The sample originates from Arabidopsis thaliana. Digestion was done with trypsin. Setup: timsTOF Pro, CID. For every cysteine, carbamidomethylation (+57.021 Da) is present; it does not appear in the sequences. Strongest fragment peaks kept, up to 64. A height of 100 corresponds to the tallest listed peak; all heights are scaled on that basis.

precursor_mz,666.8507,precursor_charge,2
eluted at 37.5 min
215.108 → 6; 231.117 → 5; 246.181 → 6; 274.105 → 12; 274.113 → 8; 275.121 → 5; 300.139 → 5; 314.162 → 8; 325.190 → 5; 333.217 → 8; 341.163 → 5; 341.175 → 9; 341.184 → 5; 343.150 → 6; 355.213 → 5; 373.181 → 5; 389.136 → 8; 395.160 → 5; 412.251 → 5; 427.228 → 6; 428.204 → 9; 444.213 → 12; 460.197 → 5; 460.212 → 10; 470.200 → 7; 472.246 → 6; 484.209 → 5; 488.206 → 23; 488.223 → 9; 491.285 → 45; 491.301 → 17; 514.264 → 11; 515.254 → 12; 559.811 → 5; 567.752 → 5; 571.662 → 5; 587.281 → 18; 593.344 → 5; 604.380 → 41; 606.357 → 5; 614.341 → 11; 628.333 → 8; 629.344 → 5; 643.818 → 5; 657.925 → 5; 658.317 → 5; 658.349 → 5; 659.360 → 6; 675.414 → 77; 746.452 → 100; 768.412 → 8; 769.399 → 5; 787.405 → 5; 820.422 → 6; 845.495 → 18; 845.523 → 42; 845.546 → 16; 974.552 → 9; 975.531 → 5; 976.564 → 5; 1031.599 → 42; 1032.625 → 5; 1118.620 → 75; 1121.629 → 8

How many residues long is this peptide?
The peptide is 14 residues long.

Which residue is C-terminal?
Lysine, K.

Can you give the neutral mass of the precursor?
1331.687 Da. Working: subtract the proton mass 1.00728 from the m/z, then multiply by 2.

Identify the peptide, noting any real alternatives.
DVSGEVAAIGTSVK
P(correct): 0.99
Alternatives: none found

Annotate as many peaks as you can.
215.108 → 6 b2+; 231.117 → 5 ?; 246.181 → 6 y2+; 274.105 → 12 internal SGE; 274.113 → 8 ?; 275.121 → 5 ?; 300.139 → 5 ?; 314.162 → 8 ?; 325.190 → 5 ?; 333.217 → 8 y3+; 341.163 → 5 ?; 341.175 → 9 ?; 341.184 → 5 ?; 343.150 → 6 ?; 355.213 → 5 ?; 373.181 → 5 ?; 389.136 → 8 ?; 395.160 → 5 ?; 412.251 → 5 ?; 427.228 → 6 ?; 428.204 → 9 ?; 444.213 → 12 ?; 460.197 → 5 ?; 460.212 → 10 a5+; 470.200 → 7 b5-H2O+; 472.246 → 6 ?; 484.209 → 5 ?; 488.206 → 23 b5+; 488.223 → 9 ?; 491.285 → 45 y5+; 491.301 → 17 ?; 514.264 → 11 ?; 515.254 → 12 ?; 559.811 → 5 y12++; 567.752 → 5 ?; 571.662 → 5 ?; 587.281 → 18 b6+; 593.344 → 5 ?; 604.380 → 41 y6+; 606.357 → 5 ?; 614.341 → 11 ?; 628.333 → 8 ?; 629.344 → 5 ?; 643.818 → 5 ?; 657.925 → 5 ?; 658.317 → 5 b7+; 658.349 → 5 precursor-NH3++; 659.360 → 6 ?; 675.414 → 77 y7+; 746.452 → 100 y8+; 768.412 → 8 ?; 769.399 → 5 ?; 787.405 → 5 ?; 820.422 → 6 ?; 845.495 → 18 ?; 845.523 → 42 y9+; 845.546 → 16 ?; 974.552 → 9 y10+; 975.531 → 5 ?; 976.564 → 5 ?; 1031.599 → 42 y11+; 1032.625 → 5 ?; 1118.620 → 75 y12+; 1121.629 → 8 ?

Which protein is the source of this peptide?
Zinc-binding dehydrogenase, putative (Q8LBA4), residues 98 to 111 (shared; other genes: 1).

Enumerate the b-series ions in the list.
b2, b5, b6 and b7.